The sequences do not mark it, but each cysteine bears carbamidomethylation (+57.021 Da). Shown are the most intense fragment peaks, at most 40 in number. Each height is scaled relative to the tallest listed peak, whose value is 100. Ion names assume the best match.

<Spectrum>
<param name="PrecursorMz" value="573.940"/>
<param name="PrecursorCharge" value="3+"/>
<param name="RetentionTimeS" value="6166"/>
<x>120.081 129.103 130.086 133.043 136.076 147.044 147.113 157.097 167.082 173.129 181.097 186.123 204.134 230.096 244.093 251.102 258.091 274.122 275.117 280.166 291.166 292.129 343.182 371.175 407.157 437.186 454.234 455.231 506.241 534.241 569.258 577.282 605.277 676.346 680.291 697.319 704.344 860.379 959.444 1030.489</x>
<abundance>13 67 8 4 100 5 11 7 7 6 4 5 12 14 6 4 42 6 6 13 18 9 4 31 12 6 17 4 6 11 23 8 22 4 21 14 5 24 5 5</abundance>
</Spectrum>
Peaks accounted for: y1 +K (147.113) | y2 +G (204.134) | y3 +S (291.166) | y4 +Y (454.234) | y5 +D (569.258) | y6 +Q (697.319) | y7 +Y (860.379) | y8 +V (959.444) | y9 +A (1030.489) | b2 +GV (157.097) | y1-17 (130.086) | y2-18 (186.123) | y6-17 (680.291) | a2 (129.103) | PC-28 internal (230.096) | QD internal (244.093) | YS internal (251.102) | PC internal (258.091) | CL internal (274.122) | YQ internal (292.129) | PCL internal (371.175) | YQD internal (407.157) | CLY internal (437.186) | PCLY internal (534.241) | PCLYA internal (605.277) | PCLYAV internal (704.344) | imm C(cam) (133.043) | imm Y (136.076)
Leading candidate: GVPCLYAVYQDYSGK
Match probability: 0.99
Modified residues: only the fixed ones; Chemical formula: C78H114N18O24S; Theoretical neutral mass: 1718.7974 Da; Cleavages seen: 10 of 14; Residues whose order the peaks leave open: G1-V2, P3-Y6

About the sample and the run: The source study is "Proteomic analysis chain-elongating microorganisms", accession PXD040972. Experimental condition: organism: Clostridium kluyveri-dominated enrichment culture; material: cell pellet; medium: mineral medium. Proteolysis: trypsin. How were the spectra acquired? On Q Exactive, using HCD.